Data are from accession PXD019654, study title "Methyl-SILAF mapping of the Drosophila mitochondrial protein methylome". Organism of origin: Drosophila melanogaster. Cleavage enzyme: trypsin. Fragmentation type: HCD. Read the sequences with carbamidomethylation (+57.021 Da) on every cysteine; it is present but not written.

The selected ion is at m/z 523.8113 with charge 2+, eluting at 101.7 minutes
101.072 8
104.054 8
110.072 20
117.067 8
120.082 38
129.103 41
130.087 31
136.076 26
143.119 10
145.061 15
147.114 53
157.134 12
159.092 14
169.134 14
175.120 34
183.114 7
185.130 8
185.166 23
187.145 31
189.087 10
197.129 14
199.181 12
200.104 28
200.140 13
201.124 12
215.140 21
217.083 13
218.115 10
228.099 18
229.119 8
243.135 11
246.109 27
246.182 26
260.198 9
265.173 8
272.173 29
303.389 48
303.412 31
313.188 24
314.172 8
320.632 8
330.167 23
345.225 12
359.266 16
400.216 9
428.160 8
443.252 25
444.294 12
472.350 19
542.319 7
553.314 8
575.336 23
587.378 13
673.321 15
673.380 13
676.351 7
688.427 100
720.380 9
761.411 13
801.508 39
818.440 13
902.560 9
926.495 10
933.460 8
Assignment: SGTLTDILVK, 99%
Calculated mass: 1045.6019 Da
Precursor mass error: +5.8 ppm
Cleavages seen: 8 of 9
Taxon: Drosophila melanogaster
Neutral mass: 1045.608 Da
Stretches of unproven order: S1-G2
Identified fragments:
147.114	y1
246.182	y2
359.266	y3
472.350	y4
587.378	y5
688.427	y6
801.508	y7
902.560	y8
145.061	b2
246.109	b3
129.103	y1-18
130.087	y1-17
228.099	b3-18
117.067	a2
218.115	a3
330.167	int LTD
443.252	int LTDI